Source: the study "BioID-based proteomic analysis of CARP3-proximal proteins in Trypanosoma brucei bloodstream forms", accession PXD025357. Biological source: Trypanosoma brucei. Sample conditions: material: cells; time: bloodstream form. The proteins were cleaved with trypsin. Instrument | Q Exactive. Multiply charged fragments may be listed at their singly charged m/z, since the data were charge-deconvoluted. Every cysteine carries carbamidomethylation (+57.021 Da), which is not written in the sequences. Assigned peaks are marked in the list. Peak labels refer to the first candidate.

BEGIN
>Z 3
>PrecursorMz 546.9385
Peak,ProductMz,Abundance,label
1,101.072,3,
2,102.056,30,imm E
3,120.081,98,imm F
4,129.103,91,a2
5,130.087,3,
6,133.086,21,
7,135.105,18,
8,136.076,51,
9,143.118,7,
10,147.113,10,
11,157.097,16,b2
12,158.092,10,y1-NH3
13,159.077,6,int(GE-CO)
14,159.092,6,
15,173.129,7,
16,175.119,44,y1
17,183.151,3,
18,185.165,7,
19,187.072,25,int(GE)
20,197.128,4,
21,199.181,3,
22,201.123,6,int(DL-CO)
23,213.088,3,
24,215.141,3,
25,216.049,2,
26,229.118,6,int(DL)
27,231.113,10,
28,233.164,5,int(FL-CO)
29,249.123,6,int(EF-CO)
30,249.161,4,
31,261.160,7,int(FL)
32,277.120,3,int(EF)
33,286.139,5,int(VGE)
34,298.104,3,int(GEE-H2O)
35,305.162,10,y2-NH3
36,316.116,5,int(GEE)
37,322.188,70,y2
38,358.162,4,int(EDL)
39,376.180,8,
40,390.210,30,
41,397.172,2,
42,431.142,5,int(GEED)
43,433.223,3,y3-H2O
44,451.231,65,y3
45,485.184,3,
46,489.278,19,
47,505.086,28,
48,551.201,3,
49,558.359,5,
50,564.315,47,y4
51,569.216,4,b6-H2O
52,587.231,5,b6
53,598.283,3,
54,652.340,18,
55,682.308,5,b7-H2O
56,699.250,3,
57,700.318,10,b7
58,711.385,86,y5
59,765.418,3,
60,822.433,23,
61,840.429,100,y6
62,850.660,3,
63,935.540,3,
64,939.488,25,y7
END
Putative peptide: GVGEEDLVEFLEFR (prob. 0.99)
Monoisotopic mass: 1637.7937 Da
Explained intensity: 72%
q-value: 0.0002
Order taken from the database: G1-V2, G3-D6